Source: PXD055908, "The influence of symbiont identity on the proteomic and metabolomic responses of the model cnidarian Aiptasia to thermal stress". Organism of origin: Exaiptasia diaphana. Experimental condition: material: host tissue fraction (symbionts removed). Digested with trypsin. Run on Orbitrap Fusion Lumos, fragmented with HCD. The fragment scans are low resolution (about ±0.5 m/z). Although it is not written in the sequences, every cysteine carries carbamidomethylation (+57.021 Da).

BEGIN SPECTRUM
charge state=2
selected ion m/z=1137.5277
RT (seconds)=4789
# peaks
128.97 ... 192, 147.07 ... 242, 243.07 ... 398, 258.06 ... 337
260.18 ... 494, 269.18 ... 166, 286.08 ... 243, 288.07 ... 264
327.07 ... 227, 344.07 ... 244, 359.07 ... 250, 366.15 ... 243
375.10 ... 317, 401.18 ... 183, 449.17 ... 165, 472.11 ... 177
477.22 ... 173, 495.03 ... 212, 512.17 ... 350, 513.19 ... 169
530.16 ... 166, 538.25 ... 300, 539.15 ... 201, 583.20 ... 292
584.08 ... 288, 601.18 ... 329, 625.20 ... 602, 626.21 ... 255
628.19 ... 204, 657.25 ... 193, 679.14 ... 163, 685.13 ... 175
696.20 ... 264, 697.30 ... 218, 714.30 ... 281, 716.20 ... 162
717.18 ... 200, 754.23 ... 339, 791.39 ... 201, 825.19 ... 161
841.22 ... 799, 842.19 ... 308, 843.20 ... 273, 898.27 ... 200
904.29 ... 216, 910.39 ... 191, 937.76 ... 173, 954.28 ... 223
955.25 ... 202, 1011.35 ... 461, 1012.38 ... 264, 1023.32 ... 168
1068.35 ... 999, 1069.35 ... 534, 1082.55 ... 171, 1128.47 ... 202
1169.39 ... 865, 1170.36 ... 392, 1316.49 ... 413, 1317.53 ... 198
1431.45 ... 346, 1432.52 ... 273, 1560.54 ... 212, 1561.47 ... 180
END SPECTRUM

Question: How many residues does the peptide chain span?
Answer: Number of residues: 22.

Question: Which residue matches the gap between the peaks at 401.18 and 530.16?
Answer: The separation is 128.98, consistent with glutamate (E) at residue mass 129.04.

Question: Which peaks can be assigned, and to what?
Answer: 128.97 (y1-H2O) | 147.07 (y1) | 243.07 (b3) | 260.18 (y2) | 327.07 (b4-NH3) | 344.07 (b4) | 375.10 (y3) | 401.18 (b5) | 512.17 (b6-H2O) | 530.16 (b6) | 538.25 (y4) | 583.20 (b7-H2O) | 601.18 (b7) | 625.20 (y5) | 626.21 (y5 M+1) | 696.20 (b8-H2O) | 714.30 (b8) | 716.20 (y13²⁺) | 754.23 (y6) | 825.19 (b9-H2O) | 841.22 (y7) | 842.19 (y7 M+1) | 954.28 (y8) | 1011.35 (y9) | 1012.38 (y9 M+1) | 1068.35 (y10) | 1069.35 (y10 M+1) | 1128.47 (parent-H2O²⁺) | 1169.39 (y11) | 1170.36 (y11 M+1) | 1316.49 (y12) | 1317.53 (y12 M+1) | 1431.45 (y13) | 1432.52 (y13 M+1) | 1560.54 (y14) | 1561.47 (y14 M+1)

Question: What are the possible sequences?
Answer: GGQTGEALEDFTGGLSESYDLK
ID confidence: 99%

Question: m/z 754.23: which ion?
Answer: The peak at m/z 754.23 is the ion y6, which here means the last 6 residues (ESYDLK), charge 1+.

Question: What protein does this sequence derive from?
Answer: Uncharacterized protein (A0A913X0D8), residues 165 to 186 (not unique: other genes encoding it, 1).